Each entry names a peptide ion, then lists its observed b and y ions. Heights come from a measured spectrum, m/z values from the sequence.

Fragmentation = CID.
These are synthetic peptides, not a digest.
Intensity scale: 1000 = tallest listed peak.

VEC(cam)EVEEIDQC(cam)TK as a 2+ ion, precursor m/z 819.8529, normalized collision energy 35
{229.118, 2} "b2";
{248.160, 12} "y2";
{389.149, 145} "b3";
{408.191, 161} "y3";
{447.205, 5} "y7²⁺";
{518.192, 180} "b4";
{536.250, 185} "y4";
{617.260, 289} "b5";
{651.277, 1000} "y5";
{705.797, 668} "y11²⁺";
{746.303, 263} "b6";
{764.361, 401} "y6";
{770.319, 44} "y12²⁺";
{875.345, 347} "b7";
{893.403, 467} "y7";
{988.429, 636} "b8";
{1022.446, 871} "y8";
{1103.456, 216} "b9";
{1121.514, 288} "y9";
{1231.515, 208} "b10";
{1250.557, 136} "y10";
{1391.545, 75} "b11";
{1410.588, 124} "y11";
{1492.593, 134} "b12";
{1539.630, 3} "y12"

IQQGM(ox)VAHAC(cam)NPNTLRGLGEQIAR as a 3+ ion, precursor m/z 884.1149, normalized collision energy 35
{337.185, 5} "y6²⁺";
{359.240, 5} "y3";
{370.208, 47} "b3";
{393.727, 3} "y7²⁺";
{422.238, 18} "y8²⁺";
{427.230, 10} "b4";
{441.219, 6} "b8²⁺";
{487.299, 86} "y4";
{500.288, 46} "y9²⁺";
{574.265, 41} "b5";
{607.354, 60} "y11²⁺";
{613.774, 27} "b11²⁺";
{616.341, 24} "y5";
{662.300, 42} "b12²⁺";
{664.376, 27} "y12²⁺";
{673.334, 76} "b6";
{673.363, 76} "y6";
{712.902, 318} "y13²⁺";
{719.322, 71} "b13²⁺";
{744.371, 35} "b7";
{769.846, 205} "b14²⁺";
{769.924, 205} "y14²⁺";
{786.447, 60} "y7";
{826.388, 47} "b15²⁺";
{843.468, 94} "y8";
{849.939, 460} "y15²⁺";
{904.438, 29} "b16²⁺";
{932.949, 28} "b17²⁺";
{952.467, 69} "b9";
{953.987, 1000} "y17²⁺";
{989.491, 859} "b18²⁺";
{989.505, 859} "y18²⁺";
{1039.040, 454} "y19²⁺";
{1082.523, 98} "b20²⁺";
{1112.498, 141} "b10";
{1112.557, 141} "y20²⁺";
{1112.653, 141} "y10";
{1141.068, 349} "y21²⁺";
{1146.552, 49} "b21²⁺";
{1203.094, 57} "b22²⁺";
{1205.097, 399} "y22²⁺";
{1213.701, 16} "y11";
{1226.541, 52} "b11";
{1238.613, 89} "b23²⁺";
{1323.593, 8} "b12";
{1424.797, 8} "y13";
{1437.636, 18} "b13";
{1538.684, 13} "b14";
{1538.840, 13} "y14";
{1651.768, 4} "b15";
{1906.966, 6} "y17"

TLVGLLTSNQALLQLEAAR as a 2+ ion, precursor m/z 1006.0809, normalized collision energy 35
{314.207, 8} "b3";
{317.193, 157} "y3";
{371.229, 8} "b4";
{446.236, 298} "y4";
{484.313, 96} "b5";
{559.320, 512} "y5";
{597.397, 152} "b6";
{613.846, 1} "y11²⁺";
{657.362, 5} "y12²⁺";
{687.378, 942} "y6";
{698.445, 93} "b7";
{707.886, 12} "y13²⁺";
{764.428, 29} "y14²⁺";
{785.477, 37} "b8";
{800.462, 1000} "y7";
{820.970, 28} "y15²⁺";
{849.481, 149} "y16²⁺";
{899.015, 359} "y17²⁺";
{899.520, 359} "b9";
{913.547, 516} "y8";
{955.557, 2} "y18²⁺";
{984.584, 511} "y9";
{1027.578, 147} "b10";
{1098.615, 237} "b11";
{1112.642, 288} "y10";
{1211.699, 343} "b12";
{1226.685, 431} "y11";
{1313.717, 566} "y12";
{1324.783, 269} "b13";
{1414.765, 787} "y13";
{1452.842, 235} "b14";
{1527.849, 296} "y14";
{1565.926, 181} "b15";
{1640.933, 12} "y15";
{1694.969, 160} "b16";
{1697.954, 30} "y16";
{1766.006, 57} "b17";
{1797.023, 2} "y17";
{1837.043, 82} "b18"

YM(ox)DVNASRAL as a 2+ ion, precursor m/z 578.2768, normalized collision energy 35
{203.139, 40} "y2";
{259.158, 16} "y5²⁺";
{311.106, 290} "b2";
{316.180, 34} "y6²⁺";
{359.240, 130} "y3";
{365.714, 11} "y7²⁺";
{423.227, 14} "y8²⁺";
{426.133, 234} "b3";
{446.272, 425} "y4";
{477.211, 354} "b8²⁺";
{496.745, 261} "y9²⁺";
{512.729, 984} "b9²⁺";
{517.309, 302} "y5";
{525.201, 436} "b4";
{631.352, 796} "y6";
{639.244, 104} "b5";
{710.281, 126} "b6";
{730.421, 203} "y7";
{797.313, 35} "b7";
{845.448, 1000} "y8";
{953.415, 125} "b8";
{992.483, 22} "y9";
{1024.452, 32} "b9"

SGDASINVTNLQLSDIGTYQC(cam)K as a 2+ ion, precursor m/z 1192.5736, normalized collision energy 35
{331.125, 1} "b4";
{418.157, 69} "b5";
{435.202, 72} "y3";
{531.241, 36} "b6";
{598.265, 174} "y4";
{645.284, 36} "b7";
{699.313, 146} "y5";
{713.356, 7} "y12²⁺";
{744.352, 187} "b8";
{756.334, 1000} "y6";
{770.377, 3} "y13²⁺";
{820.901, 10} "y14²⁺";
{845.400, 76} "b9";
{869.419, 470} "y7";
{870.435, 212} "y15²⁺";
{927.457, 27} "y16²⁺";
{959.443, 64} "b10";
{983.999, 56} "y17²⁺";
{984.445, 456} "y8";
{1027.515, 52} "y18²⁺";
{1063.033, 73} "y19²⁺";
{1071.478, 898} "y9";
{1072.527, 741} "b11";
{1120.547, 23} "y20²⁺";
{1184.562, 278} "y10";
{1200.585, 42} "b12";
{1312.620, 543} "y11";
{1313.670, 598} "b13";
{1400.702, 89} "b14";
{1425.704, 344} "y12";
{1515.729, 181} "b15";
{1539.747, 395} "y13";
{1628.813, 327} "b16";
{1640.795, 893} "y14";
{1685.834, 48} "b17";
{1739.863, 183} "y15";
{1786.882, 63} "b18";
{1853.906, 427} "y16";
{1949.945, 83} "b19";
{1966.990, 36} "y17"

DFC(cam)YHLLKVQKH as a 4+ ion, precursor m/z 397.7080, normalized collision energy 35
{138.082, 3} "y3³⁺";
{156.077, 157} "y1";
{171.104, 4} "y4³⁺";
{206.619, 1} "y3²⁺";
{251.497, 18} "y6³⁺";
{256.153, 17} "y4²⁺";
{263.103, 109} "b2";
{284.172, 15} "y2";
{289.192, 7} "y7³⁺";
{320.200, 14} "y5²⁺";
{334.878, 59} "y8³⁺";
{359.844, 26} "b8³⁺";
{362.131, 40} "b5²⁺";
{376.742, 45} "y6²⁺";
{389.233, 1000} "y9³⁺";
{392.867, 1} "b9³⁺";
{412.230, 12} "y3";
{423.133, 27} "b3";
{433.285, 62} "y7²⁺";
{435.553, 2} "b10³⁺";
{475.215, 12} "b7²⁺";
{478.252, 66} "b11³⁺";
{501.814, 30} "y8²⁺";
{511.299, 24} "y4";
{539.263, 8} "b8²⁺";
{583.346, 12} "y9²⁺";
{586.197, 140} "b4";
{588.797, 3} "b9²⁺";
{639.394, 13} "y5";
{652.826, 2} "b10²⁺";
{663.361, 2} "y10²⁺";
{723.255, 2} "b5";
{752.478, 1} "y6";
{836.340, 1} "b6";
{865.562, 1} "y7";
{949.424, 1} "b7"